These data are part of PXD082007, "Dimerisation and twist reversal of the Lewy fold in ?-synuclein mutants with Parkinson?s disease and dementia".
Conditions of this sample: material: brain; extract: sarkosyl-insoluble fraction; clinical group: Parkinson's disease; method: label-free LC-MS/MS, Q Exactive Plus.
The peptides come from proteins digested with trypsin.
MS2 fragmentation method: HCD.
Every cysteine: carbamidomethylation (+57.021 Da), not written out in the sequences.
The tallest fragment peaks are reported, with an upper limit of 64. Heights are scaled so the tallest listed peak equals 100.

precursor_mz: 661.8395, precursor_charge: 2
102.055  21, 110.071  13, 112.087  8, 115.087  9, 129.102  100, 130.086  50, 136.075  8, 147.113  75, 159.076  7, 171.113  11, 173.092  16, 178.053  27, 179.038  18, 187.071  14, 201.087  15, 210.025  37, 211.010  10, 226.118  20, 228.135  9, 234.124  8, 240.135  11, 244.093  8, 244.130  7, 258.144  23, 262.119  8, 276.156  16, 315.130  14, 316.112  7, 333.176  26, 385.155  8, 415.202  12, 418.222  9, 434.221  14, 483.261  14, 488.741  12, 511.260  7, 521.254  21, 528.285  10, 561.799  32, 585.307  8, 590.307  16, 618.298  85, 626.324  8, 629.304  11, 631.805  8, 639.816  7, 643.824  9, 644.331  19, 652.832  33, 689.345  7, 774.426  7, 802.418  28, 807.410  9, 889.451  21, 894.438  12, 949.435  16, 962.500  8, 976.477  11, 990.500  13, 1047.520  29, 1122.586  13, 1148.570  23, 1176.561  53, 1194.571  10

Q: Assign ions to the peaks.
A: y1 at 147.113, y2 at 276.156, y3 at 333.176, y4 at 434.221, y5 at 521.254, y10 at 1122.586, y10^2+ at 561.799, y11^2+ at 626.324, b2 at 201.087, b3 at 315.130, b5 at 618.298, b7 at 802.418, b8 at 889.451, b9 at 990.500, b10 at 1047.520, b11 at 1176.561, y1-H2O at 129.102, y1-NH3 at 130.086, y2-H2O at 258.144, a2 at 173.092, a5 at 590.307, a7 at 774.426, a9 at 962.500, a11 at 1148.570, p-H2O^2+ at 652.832, int. TG at 159.076, int. GE at 187.071, int. NF-CO at 234.124, int. EN at 244.093, int. NF at 262.119, int. NFR at 418.222, E immonium at 102.055, R-NH3 immonium at 112.087

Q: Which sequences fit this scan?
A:
  AENFRALSTGEK 99%

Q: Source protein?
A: Peptidyl-prolyl cis-trans isomerase A-like 4F (PPIAL4F, P0DN26), residues 33 to 44; it is shared, with other genes numbering 6.

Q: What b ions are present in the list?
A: b2, b3, b5, b7, b8, b9, b10 and b11.

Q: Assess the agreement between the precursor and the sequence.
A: The deviation from the calculated m/z of 661.8386 is +1.4 ppm.

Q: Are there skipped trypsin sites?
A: missed=1; after R5.